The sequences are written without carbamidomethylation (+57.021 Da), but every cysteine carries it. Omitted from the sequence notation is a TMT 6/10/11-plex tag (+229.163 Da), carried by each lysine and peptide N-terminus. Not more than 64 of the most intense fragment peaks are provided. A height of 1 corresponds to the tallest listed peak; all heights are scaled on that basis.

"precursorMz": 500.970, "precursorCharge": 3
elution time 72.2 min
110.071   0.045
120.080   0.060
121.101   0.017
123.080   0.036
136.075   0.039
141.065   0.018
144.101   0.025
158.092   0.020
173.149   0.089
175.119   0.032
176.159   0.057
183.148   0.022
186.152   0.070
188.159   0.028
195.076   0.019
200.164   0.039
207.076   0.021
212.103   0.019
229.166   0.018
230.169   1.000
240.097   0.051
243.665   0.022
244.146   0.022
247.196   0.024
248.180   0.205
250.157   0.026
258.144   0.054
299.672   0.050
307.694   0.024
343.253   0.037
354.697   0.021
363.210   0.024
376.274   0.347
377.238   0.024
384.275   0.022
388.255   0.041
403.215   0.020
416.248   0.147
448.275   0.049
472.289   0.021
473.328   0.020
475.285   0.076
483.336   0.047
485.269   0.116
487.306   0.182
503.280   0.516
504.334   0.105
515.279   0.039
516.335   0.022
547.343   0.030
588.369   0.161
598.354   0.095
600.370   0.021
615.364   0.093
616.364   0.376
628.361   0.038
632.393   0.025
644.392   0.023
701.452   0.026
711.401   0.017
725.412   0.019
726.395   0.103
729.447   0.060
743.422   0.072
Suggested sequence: GFLPQPQQK
Probability correct: 99%
Modifications: only the fixed ones
Elemental formula: C64[13C]8H115N15[15N]2O17
Calculated mass: 1499.8866 Da
Share of listed intensity explained: 40%
Bonds covered: 6 of 8
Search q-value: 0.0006
Protein match: Unconventional myosin-IXa (MYO9A, B2RTY4)
Precursor neutral mass: 1499.888 Da
Fragment ions: 376.274 (y1+); 504.334 (y2+); 632.393 (y3+); 729.447 (y4+); 547.343 (b3+); 644.392 (b4+); 487.306 (y2-NH3+); 615.364 (y3-NH3+); 416.248 (b2-H2O+); 120.080 (imm(F)); 230.169 (intact tag)

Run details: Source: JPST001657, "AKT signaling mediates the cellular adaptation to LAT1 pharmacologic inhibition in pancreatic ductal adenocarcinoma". The sample was obtained from Homo sapiens. Cleaved with trypsin. The experiment used Q Exactive as its mass spectrometer.